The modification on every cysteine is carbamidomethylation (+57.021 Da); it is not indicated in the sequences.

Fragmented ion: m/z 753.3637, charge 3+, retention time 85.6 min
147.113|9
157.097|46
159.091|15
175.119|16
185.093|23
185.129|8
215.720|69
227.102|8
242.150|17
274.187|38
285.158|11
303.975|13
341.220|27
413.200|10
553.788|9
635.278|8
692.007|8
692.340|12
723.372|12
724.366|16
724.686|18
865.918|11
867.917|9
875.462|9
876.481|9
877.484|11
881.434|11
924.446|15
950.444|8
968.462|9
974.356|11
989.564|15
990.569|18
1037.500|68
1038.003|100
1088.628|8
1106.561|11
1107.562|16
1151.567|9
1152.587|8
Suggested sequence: SPPELGERPDELGFVMDDVR (good, 90%)
Molecular formula: C97H152N26O34S | Calculated monoisotopic mass: 2257.0685 Da | Precursor error: +0.3 ppm | Matched intensity: 47% | Cleavages seen: 7 of 19 | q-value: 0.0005 | Organism: Bos taurus
Matched peaks: [(157.10, "a2"), (175.12, "y1"), (185.09, "b2"), (274.19, "y2"), (635.28, "y5"), (692.01, "y18(3+)"), (692.34, "y18(3+) iso1"), (867.92, "y15(2+)"), (881.43, "y7"), (924.45, "y16(2+)"), (1037.50, "y18(2+)"), (1038.00, "y18(2+) iso1")]

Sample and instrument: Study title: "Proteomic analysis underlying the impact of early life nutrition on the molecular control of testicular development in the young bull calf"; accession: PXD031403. The sample material stems from Bos taurus. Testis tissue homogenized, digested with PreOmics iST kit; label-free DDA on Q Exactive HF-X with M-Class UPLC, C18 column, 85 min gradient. Sample details: material: testes parenchyma. Proteolysis: trypsin. Fragmentation method: HCD.